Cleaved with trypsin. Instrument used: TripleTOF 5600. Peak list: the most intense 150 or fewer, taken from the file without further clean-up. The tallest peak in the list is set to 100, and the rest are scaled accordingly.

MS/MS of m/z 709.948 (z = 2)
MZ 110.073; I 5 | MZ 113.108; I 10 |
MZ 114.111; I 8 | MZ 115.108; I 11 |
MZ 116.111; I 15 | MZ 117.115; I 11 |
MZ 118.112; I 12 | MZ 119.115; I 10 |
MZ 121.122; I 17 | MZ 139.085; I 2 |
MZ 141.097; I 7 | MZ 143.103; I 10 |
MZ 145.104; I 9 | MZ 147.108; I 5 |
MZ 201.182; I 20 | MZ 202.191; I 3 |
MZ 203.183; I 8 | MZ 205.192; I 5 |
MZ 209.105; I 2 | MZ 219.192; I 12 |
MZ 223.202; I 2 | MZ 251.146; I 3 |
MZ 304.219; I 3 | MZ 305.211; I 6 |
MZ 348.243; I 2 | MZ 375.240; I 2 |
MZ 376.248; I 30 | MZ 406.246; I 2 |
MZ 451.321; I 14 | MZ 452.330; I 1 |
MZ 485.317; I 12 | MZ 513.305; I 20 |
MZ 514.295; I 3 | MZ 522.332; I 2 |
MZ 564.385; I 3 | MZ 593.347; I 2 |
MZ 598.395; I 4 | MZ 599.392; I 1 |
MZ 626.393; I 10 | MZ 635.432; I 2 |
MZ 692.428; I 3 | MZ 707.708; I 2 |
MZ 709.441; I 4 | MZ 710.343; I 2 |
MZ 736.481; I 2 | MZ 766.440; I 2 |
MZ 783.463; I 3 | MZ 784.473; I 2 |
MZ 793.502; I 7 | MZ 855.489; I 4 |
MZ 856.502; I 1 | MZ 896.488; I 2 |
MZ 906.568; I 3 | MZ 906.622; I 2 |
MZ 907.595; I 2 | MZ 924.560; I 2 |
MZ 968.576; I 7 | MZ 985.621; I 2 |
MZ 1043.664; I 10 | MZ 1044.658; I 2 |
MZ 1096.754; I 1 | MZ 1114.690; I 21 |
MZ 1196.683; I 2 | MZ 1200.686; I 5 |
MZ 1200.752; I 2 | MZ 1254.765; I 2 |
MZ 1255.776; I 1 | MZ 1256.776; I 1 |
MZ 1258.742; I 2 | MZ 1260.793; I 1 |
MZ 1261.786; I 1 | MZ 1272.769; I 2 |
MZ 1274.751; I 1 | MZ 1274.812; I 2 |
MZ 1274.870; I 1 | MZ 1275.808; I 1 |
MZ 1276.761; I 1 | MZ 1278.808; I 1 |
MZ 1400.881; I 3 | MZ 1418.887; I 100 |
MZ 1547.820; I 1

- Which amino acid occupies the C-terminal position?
  It is lysine (K).

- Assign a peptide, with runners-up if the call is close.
  (+304.21)-AHLGTALK(+304.21), probability 99%

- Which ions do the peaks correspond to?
  1418.887: prec
376.248: b1
513.305: b2
121.122: tag reporter
116.111: tag reporter
451.321: y1
118.112: tag reporter
485.317: a2
117.115: tag reporter
115.108: tag reporter
119.115: tag reporter
626.393: b3
1043.664: y7
113.108: tag reporter
114.111: tag reporter
968.576: b7
793.502: y5
305.211: tag ion
110.073: imm. H
598.395: a3
855.489: b6
906.568: y6
522.332: y7 2+
736.481: y4
766.440: b5-H2O
635.432: y3
1044.658: y7 M+1